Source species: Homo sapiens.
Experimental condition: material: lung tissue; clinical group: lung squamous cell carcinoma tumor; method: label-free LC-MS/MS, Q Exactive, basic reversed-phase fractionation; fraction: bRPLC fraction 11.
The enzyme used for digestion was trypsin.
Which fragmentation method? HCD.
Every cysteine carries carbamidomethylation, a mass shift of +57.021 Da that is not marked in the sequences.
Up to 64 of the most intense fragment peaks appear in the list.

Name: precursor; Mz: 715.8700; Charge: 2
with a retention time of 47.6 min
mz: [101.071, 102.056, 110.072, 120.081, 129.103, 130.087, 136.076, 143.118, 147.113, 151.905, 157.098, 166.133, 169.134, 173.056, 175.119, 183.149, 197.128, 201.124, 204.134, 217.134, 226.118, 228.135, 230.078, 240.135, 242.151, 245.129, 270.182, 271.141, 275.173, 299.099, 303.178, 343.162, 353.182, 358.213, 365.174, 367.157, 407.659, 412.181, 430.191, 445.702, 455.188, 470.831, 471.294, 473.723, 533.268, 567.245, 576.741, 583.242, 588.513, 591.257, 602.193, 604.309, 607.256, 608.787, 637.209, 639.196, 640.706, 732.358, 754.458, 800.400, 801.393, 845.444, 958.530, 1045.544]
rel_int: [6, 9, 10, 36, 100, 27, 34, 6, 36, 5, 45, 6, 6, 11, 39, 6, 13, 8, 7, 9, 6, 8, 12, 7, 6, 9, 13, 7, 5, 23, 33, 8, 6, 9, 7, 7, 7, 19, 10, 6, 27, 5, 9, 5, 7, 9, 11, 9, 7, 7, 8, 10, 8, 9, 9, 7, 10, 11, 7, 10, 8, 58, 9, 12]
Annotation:
175.119  y1 +R
303.178  y2 +Q
533.268  y4 +TE
604.309  y5 +A
732.358  y6 +Q
845.444  y7 +L
958.530  y8 +I
1045.544  y9 +S
157.098  b1 +[Carbamyl]-L
271.141  b2 +N
455.188  b4-H2O
129.103  a1
430.191  internal-NDSI
101.071  Imm-Q
102.056  Imm-E
Top hit: [Carbamyl]-LNDSILQATEQR, fairly high, 90%
Modifications: carbamylation on the N-terminus; Chemical formula: C58H99N19O23; Theoretical neutral mass: 1429.7161 Da; Mass error: +6.5 ppm; Intensity explained: 42%; Bonds covered: 10 of 11; Protein: Desmoplakin (DSP, P15924); Position in protein: 1256-1267; Observed mass: 1429.725 Da; Residues whose order the peaks leave open: T9-E10